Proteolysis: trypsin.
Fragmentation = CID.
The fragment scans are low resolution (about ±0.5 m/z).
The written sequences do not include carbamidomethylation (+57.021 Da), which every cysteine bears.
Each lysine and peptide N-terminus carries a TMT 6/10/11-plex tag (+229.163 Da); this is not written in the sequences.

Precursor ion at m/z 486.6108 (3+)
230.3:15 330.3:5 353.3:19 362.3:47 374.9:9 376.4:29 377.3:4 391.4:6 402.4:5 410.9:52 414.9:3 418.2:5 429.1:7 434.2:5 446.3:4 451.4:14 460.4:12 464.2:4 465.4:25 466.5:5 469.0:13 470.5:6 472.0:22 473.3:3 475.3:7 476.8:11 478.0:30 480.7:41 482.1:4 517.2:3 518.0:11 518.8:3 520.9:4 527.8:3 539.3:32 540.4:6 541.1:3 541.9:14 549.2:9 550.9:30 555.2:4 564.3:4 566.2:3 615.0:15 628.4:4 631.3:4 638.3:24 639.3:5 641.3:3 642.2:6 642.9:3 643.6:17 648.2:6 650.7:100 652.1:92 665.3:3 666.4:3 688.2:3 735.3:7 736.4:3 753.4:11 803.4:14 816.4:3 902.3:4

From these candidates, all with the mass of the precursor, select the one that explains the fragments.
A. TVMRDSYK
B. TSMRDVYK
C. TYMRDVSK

B

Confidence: 99%
Ion assignments: b5++ (410.9), precursor-H2O+++ (480.7), y2+ (539.3), y1+ (376.4), y3+ (638.3), b4++ (353.3), b7++ (541.9), b6-H2O++ (451.4), b6++ (460.4), y4+ (753.4), b3+ (549.2), y2+ iso1 (540.4), y3+ iso1 (639.3), b2+ (418.2), y7++ (564.3), y6++ (520.9)